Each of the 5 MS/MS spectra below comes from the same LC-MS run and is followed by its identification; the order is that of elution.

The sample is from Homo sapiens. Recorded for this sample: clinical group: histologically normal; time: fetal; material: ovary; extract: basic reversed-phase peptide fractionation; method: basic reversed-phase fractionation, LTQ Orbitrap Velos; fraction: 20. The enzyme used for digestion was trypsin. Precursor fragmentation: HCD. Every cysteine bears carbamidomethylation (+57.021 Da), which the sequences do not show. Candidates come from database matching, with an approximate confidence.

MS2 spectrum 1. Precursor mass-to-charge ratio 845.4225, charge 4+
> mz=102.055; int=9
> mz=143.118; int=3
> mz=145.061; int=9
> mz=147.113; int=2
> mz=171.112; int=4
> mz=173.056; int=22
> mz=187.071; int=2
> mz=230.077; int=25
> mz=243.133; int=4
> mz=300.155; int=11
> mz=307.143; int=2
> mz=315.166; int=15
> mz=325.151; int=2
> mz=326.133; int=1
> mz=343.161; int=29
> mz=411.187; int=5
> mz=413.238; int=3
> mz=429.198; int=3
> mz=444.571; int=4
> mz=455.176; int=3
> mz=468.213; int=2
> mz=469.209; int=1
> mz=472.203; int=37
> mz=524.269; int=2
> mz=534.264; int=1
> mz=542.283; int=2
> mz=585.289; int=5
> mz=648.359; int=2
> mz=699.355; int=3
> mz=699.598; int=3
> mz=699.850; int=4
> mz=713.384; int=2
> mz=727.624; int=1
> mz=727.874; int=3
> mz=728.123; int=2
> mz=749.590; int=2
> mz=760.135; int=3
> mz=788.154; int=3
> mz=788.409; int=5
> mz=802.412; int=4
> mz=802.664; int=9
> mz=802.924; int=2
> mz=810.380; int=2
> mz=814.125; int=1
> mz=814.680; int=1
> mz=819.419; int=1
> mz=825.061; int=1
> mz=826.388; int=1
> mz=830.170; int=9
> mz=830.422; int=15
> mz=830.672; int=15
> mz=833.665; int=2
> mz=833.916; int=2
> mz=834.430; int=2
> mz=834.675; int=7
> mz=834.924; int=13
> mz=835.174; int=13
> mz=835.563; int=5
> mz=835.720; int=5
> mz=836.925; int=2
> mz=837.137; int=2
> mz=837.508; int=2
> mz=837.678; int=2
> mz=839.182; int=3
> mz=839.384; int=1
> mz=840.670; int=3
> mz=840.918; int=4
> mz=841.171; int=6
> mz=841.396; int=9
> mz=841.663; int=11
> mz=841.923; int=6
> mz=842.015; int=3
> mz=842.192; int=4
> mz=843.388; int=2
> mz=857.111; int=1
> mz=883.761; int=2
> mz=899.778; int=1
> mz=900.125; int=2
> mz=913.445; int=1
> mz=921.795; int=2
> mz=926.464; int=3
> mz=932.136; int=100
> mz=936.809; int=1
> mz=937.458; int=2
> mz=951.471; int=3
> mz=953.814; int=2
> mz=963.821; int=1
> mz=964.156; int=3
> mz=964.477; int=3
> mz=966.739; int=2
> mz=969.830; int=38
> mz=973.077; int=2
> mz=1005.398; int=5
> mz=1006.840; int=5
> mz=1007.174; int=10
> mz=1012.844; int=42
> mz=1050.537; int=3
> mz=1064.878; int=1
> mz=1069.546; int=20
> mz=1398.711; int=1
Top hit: (carb)-EGLELPEDEEEKKKQEEKKTKFENLCK
Probability: 90%
Could also be: none in contention
Precursor error: -1.5 ppm | Intensity explained: 63%
Labelled peaks: y22+++ at 932.14 | y24+++ at 1012.84 | y23+++ at 969.83 | b4+ at 472.20 | b3+ at 343.16 | b2+ at 230.08 | b1+ at 173.06 | y26+++ at 1069.55 | a3+ at 315.17 | int GLE at 300.16 | y26++++ isotope at 802.66 | a1+ at 145.06 | imm E at 102.06 | p-NH3++++ at 841.17 | b5+ at 585.29 | y25++++ isotope at 788.41 | p-H2O++++ at 840.92 | int GL at 171.11 | int LE at 243.13 | y26++++ at 802.41 | int GLEL at 413.24 | y25++++ at 788.15 | y25+++ at 1050.54 | int GL-CO at 143.12 | y6+ at 810.38 | b3-H2O+ at 325.15 | y10++ at 648.36 | y2+ at 307.14 | y1+ at 147.11 | y21+++ at 899.78 | b15++ at 913.45 | b21+++ at 857.11

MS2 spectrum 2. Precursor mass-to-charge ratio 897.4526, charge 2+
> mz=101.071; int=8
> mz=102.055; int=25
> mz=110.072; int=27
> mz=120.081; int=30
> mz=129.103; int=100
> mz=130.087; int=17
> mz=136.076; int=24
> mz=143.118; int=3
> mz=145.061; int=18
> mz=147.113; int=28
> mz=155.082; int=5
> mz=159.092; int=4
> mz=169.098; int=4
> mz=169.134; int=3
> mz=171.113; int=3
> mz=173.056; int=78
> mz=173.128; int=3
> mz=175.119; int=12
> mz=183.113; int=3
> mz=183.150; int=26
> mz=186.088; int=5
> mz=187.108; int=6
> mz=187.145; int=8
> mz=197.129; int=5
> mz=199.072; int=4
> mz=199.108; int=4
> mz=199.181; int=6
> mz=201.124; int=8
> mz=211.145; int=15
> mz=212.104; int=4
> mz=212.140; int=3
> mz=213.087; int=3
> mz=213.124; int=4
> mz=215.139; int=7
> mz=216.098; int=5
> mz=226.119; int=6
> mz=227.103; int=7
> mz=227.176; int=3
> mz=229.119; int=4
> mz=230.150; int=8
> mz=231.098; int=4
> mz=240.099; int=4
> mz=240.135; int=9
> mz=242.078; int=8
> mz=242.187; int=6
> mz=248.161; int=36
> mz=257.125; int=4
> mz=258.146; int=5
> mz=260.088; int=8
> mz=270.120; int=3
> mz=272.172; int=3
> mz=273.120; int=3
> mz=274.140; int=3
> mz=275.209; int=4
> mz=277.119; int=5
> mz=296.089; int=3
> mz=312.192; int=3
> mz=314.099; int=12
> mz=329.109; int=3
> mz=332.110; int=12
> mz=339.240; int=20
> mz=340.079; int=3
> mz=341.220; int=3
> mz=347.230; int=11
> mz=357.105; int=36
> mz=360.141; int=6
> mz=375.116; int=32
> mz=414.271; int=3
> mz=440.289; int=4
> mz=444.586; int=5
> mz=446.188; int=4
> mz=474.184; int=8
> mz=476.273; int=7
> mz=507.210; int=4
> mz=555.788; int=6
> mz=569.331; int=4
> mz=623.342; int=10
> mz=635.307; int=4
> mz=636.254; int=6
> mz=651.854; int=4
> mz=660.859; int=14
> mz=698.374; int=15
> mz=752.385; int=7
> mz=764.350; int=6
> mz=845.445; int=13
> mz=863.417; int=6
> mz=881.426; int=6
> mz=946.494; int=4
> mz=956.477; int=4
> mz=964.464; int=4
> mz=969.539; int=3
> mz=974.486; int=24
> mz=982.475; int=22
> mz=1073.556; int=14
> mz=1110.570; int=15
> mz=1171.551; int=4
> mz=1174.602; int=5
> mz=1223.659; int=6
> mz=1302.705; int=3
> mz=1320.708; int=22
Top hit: (carb)-ESDVPLKTEEFEVTK
Probability: 99%
Could also be: none in contention
Precursor error: +9.8 ppm | Intensity explained: 68% | Species: Homo sapiens
Labelled peaks: y1-H2O+ at 129.10 | b1+ at 173.06 | b3-H2O+ at 357.11 | y2+ at 248.16 | b3+ at 375.12 | imm F at 120.08 | y1+ at 147.11 | int PL-CO at 183.15 | imm E at 102.06 | y8+ at 982.48 | y11+ at 1320.71 | int PLK at 339.24 | a1+ at 145.06 | y1-NH3+ at 130.09 | int PLKTEE at 698.37 | y9+ at 1110.57 | int PL at 211.15 | y11++ at 660.86 | y3+ at 347.23 | y5+ at 623.34 | b2-H2O+ at 242.08 | y2-H2O+ at 230.15 | int VT at 201.12 | b2+ at 260.09 | b4+ at 474.18 | y4+ at 476.27 | y6+ at 752.39 | int TEE at 360.14 | y7-H2O+ at 863.42 | int LK at 242.19 | y9++ at 555.79 | y7+ at 881.43 | y10+ at 1223.66 | int VP at 197.13 | int EF at 277.12 | int EV at 229.12 | a4+ at 446.19 | int TEEF at 507.21 | y8-H2O+ at 964.46 | int PLKTE at 569.33 | int TE at 231.10 | int PLKT at 440.29 | y11-H2O++ at 651.85 | b10+ at 1171.55 | int VP-CO at 169.13 | int VT-CO at 173.13 | int TE-H2O at 213.09 | int VT-H2O at 183.11 | y11-H2O+ at 1302.71

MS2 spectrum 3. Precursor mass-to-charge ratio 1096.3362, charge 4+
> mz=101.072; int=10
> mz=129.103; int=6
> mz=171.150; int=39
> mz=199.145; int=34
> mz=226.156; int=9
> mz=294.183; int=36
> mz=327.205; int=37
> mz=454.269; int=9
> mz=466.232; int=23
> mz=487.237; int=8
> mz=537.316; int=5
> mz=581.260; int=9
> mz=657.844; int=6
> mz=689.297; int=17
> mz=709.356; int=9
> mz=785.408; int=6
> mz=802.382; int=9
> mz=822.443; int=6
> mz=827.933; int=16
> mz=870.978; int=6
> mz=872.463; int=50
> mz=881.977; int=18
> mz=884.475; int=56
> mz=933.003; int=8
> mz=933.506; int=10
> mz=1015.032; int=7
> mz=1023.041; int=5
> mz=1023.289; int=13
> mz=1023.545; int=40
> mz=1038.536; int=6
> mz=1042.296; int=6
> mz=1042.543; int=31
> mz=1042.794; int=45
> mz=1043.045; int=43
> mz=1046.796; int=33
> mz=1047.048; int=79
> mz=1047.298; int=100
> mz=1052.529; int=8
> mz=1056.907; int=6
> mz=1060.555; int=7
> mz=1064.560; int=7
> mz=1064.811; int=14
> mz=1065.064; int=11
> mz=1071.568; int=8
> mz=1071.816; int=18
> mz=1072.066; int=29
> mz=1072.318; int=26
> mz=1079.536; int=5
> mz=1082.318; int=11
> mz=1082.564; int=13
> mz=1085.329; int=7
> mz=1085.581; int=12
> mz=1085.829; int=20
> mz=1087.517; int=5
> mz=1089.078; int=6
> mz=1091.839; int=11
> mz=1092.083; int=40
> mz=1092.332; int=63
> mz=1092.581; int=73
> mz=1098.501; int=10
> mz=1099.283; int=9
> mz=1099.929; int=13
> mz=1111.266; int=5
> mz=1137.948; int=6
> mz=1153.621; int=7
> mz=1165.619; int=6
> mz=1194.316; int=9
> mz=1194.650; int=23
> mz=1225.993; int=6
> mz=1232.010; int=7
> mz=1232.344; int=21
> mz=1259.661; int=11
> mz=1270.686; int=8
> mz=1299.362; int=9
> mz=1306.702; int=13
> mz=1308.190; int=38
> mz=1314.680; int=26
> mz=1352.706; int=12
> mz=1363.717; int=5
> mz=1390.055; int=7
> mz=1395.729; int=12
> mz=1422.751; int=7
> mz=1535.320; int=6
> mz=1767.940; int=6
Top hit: VVQCSDLGLDKVPKDLPPDTTLLDLQNNKITEIKDGDFK
Probability: 99%
Could also be: none in contention
Precursor error: +9.8 ppm | Intensity explained: 75% | Species: Homo sapiens
Labelled peaks: y37++++ 2nd isotope at 1047.30 | y37++++ isotope at 1047.05 | p-NH3++++ 2nd isotope at 1092.58 | p-NH3++++ isotope at 1092.33 | b16++ at 884.48 | y23+++ at 872.46 | y27+++ at 1023.55 | p-NH3++++ at 1092.08 | a2+ at 171.15 | y23++ at 1308.19 | b3+ at 327.21 | y2+ at 294.18 | b2+ at 199.15 | y37++++ at 1046.80 | y38++++ 2nd isotope at 1072.07 | y38++++ 3rd isotope at 1072.32 | b12+ at 1314.68 | y4+ at 466.23 | y32+++ isotope at 1194.65 | y33+++ isotope at 1232.34 | y38++++ isotope at 1071.82 | y15++ at 881.98 | b6+ at 689.30 | b15++ at 827.93 | y36+++ at 1352.71 | p-H2O++++ at 1091.84 | y22++ at 1259.66 | imm Q at 101.07 | b17++ isotope at 933.51 | int PKDL at 454.27 | y6+ at 709.36 | int PK at 226.16 | y5+ at 581.26 | y32+++ at 1194.32 | y35+++ at 1299.36 | b7+ at 802.38 | y38++++ at 1071.57 | b4+ at 487.24 | b17++ at 933.00 | y9+ at 1052.53 | y33+++ at 1232.01 | y20++ at 1153.62 | b26-NH3++ at 1422.75 | y1-H2O+ at 129.10 | b16+ at 1767.94 | y10+ at 1165.62 | y7+ at 822.44 | b12++ at 657.84 | b10+ at 1087.52 | b37+++ at 1363.72

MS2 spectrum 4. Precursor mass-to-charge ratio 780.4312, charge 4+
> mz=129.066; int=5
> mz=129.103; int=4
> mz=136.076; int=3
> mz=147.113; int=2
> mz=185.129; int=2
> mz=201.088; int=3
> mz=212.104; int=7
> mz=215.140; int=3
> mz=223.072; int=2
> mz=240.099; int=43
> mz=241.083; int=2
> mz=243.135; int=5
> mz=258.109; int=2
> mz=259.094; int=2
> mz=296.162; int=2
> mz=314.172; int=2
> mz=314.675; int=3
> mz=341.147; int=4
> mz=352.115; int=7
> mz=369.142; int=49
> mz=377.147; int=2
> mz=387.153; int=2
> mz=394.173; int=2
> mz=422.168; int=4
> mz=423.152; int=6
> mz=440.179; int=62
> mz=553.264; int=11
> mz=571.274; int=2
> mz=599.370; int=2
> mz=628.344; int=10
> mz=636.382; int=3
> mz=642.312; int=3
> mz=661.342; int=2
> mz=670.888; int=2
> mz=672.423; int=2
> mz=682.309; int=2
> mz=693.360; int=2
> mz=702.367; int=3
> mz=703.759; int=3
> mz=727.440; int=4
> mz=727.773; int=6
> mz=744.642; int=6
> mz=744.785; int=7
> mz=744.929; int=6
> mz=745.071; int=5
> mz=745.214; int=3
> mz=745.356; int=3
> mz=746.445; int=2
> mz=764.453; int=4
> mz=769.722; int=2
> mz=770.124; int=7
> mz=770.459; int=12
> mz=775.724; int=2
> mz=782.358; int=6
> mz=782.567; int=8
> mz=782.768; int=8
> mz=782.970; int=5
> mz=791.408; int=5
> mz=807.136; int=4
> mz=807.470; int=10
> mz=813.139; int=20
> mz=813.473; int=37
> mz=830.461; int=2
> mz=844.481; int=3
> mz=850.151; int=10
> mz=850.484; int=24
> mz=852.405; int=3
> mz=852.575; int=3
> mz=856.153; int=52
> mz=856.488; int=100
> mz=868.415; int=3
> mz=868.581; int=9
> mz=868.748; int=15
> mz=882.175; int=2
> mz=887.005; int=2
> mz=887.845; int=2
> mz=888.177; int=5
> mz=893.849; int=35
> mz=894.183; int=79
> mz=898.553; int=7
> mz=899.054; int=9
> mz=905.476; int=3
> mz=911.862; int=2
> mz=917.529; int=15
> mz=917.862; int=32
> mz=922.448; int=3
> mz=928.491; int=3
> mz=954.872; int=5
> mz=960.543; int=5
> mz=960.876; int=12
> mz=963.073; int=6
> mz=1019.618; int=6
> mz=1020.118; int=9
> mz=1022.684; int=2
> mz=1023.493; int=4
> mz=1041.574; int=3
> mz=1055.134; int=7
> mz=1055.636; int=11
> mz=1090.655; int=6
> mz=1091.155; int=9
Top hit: (pyro)-QQEALEEQAALEPKLDLLLEKTKELQK
Probability: 99%
Could also be: none in contention
Precursor error: +4.7 ppm | Intensity explained: 73% | Species: Homo sapiens
Labelled peaks: y22+++ isotope at 856.49 | y23+++ isotope at 894.18 | b4+ at 440.18 | y22+++ at 856.15 | b3+ at 369.14 | b2+ at 240.10 | y21+++ isotope at 813.47 | y23+++ at 893.85 | y24+++ isotope at 917.86 | y21+++ at 813.14 | y24+++ at 917.53 | y25+++ isotope at 960.88 | y20+++ isotope at 770.46 | y18++ isotope at 1055.64 | b5+ at 553.26 | y15++ isotope at 899.05 | y17++ isotope at 1020.12 | y19++ isotope at 1091.16 | y20+++ at 770.12 | y18++ at 1055.13 | y15++ at 898.55 | b3-NH3+ at 352.12 | a2+ at 212.10 | y16++ at 963.07 | b4-NH3+ at 423.15 | y19++ at 1090.66 | y19+++ isotope at 727.77 | y17++ at 1019.62 | y25+++ at 960.54 | a3+ at 341.15 | b4-H2O+ at 422.17 | y1-H2O+ at 129.10 | y19+++ at 727.44 | y18+++ at 703.76 | int EAL at 314.17 | y1+ at 147.11 | y6+ at 746.45 | int EAL-H2O at 296.16 | b6+ at 682.31 | b2-NH3+ at 223.07 | int EEQ at 387.15 | y15+++ at 599.37

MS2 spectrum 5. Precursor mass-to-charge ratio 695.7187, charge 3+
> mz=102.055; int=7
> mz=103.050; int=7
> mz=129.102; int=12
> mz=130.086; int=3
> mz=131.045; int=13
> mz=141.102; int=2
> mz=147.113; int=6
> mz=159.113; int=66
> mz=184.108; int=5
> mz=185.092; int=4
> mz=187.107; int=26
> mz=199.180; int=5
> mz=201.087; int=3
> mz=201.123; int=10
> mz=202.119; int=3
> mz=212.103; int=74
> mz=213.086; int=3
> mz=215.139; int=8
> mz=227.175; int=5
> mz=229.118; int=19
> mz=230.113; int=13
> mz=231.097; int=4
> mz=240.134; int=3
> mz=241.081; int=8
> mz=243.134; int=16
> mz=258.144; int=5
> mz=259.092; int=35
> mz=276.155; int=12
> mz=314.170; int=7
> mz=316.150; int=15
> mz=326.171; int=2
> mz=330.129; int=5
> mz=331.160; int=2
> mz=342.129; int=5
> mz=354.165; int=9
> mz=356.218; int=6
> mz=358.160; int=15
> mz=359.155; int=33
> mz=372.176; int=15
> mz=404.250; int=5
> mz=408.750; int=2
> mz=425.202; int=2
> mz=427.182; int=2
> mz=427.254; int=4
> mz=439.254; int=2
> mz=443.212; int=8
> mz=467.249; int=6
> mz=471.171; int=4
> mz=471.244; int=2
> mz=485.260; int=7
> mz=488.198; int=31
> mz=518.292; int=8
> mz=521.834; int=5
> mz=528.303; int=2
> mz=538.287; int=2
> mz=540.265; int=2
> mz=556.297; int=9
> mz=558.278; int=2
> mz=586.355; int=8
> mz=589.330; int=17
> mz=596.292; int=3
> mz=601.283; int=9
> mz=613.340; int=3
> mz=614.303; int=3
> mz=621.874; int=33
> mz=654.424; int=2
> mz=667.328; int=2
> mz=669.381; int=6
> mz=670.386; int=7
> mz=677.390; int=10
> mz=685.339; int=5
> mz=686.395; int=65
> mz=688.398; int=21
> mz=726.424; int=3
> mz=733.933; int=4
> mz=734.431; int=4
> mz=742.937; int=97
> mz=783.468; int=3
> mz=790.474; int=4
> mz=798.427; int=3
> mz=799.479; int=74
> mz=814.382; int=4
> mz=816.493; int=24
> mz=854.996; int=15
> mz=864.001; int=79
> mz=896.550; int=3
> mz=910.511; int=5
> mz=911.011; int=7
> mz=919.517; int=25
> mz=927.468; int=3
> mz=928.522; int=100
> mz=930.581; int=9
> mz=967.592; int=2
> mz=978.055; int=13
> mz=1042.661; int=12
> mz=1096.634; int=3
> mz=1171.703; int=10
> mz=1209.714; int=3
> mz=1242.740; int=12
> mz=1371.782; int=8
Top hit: (carb)-SVEELLEAELLKVANKEK
Probability: 99%
Could also be: none in contention
Precursor error: -1.1 ppm | Intensity explained: 82% | Species: Homo sapiens
Labelled peaks: y16++ at 928.52 | y13++ at 742.94 | y15++ at 864.00 | b2-H2O+ at 212.10 | y14++ at 799.48 | y12++ at 686.40 | int EE at 259.09 | y11++ at 621.87 | b3+ at 359.16 | b4+ at 488.20 | y16-H2O++ at 919.52 | y7+ at 816.49 | y6+ at 688.40 | int VE at 229.12 | y5+ at 589.33 | int EL at 243.13 | y15-H2O++ at 855.00 | int EEL at 372.18 | int VEE at 358.16 | b2+ at 230.11 | y17++ at 978.06 | b1+ at 131.05 | y11+ at 1242.74 | y9+ at 1042.66 | y1-H2O+ at 129.10 | y2+ at 276.16 | y12-H2O++ at 677.39 | y10+ at 1171.70 | int VE-CO at 201.12 | b5+ at 601.28 | int EEL-H2O at 354.17 | y4+ at 518.29 | int EE-H2O at 241.08 | y10++ at 586.36 | y12+ at 1371.78 | int EL-CO at 215.14 | int LEAE at 443.21 | imm E at 102.06 | y6-H2O+ at 670.39 | a1+ at 103.05 | int LEA at 314.17 | int EELL at 485.26 | int ELL at 356.22 | y1+ at 147.11 | y2-H2O+ at 258.14 | int LL-CO at 199.18 | y3+ at 404.25 | int LL at 227.18 | y9++ at 521.83 | int EAE at 330.13 | y13-H2O++ isotope at 734.43 | y14-H2O++ at 790.47 | int EE-CO at 231.10 | y13-H2O++ at 733.93 | int LLEA at 427.25 | y1-NH3+ at 130.09 | int EA at 201.09 | a2+ at 202.12 | y7++ at 408.75 | int VEEL at 471.24 | a3+ at 331.16